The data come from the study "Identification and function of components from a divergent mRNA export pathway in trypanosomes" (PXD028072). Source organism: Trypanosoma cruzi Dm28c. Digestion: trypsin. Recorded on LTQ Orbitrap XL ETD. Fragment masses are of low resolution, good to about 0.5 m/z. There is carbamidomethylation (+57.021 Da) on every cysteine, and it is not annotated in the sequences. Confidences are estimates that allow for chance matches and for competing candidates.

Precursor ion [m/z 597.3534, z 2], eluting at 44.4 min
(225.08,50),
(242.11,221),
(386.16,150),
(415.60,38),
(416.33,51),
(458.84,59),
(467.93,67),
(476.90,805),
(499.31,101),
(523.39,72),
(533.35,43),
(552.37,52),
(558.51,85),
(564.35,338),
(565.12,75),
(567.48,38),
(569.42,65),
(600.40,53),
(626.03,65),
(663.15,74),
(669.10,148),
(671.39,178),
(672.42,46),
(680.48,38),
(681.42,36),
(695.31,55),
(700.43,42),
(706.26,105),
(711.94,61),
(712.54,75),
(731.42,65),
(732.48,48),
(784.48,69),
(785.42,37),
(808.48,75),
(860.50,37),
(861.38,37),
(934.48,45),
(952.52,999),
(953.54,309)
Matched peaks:
- 225.08: b2-NH3+
- 242.11: b2+
- 386.16: y3+
- 476.90: y9++
- 499.31: y4+
- 523.39: b5+
- 600.40: y5+
- 671.39: y6+
- 672.42: y6+ isotope
- 695.31: b7+
- 784.48: y7+
- 785.42: y7+ isotope
- 808.48: b8+
- 934.48: y9-H2O+
- 952.52: y9+
- 953.54: y9+ isotope
Peptide: IQPALATLPNR
Probability: 99%
Mods: none; Chemical formula: C53H92N16O15; Theoretical neutral mass: 1192.6928 Da; Precursor error: -0.5 ppm; Intensity explained: 65%; Backbone bonds with an ion: 6 of 10; Taxon: Trypanosoma cruzi; Observed mass: 1192.692 Da